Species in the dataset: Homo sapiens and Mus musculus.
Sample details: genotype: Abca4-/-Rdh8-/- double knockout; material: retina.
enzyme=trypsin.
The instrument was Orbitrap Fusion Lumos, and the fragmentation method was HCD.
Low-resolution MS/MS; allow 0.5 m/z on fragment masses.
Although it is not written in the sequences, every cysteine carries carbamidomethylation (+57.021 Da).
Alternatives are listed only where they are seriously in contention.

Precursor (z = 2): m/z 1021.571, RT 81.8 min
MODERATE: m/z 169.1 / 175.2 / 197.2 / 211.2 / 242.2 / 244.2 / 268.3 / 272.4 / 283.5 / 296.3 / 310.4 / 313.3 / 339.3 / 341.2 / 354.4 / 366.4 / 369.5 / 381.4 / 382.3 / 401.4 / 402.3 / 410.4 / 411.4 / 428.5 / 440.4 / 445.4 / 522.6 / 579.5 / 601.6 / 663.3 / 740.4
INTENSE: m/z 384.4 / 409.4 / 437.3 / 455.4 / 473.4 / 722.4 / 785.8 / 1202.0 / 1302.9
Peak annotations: 175.2 is y1, 401.4 is y3, 663.3 is y5, 1202.0 is y11, 601.6 is y11++, 1302.9 is y12, 785.8 is y15++, 473.4 is b6, 740.4 is b9, 283.5 is b4-H2O, 384.4 is b5-H2O, 455.4 is b6-H2O, 722.4 is b9-H2O, 445.4 is a6
Proposed sequence: AAGTTAPAVTPAADALYVLLR
Est. probability: 90%
Modifications: none; Elemental formula: C92H152N24O28; Backbone bonds with an ion: 6 of 20; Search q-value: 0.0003; Protein: Retinal guanylyl cyclase 1 (Gucy2e, P52785); Measured neutral mass: 2041.127 Da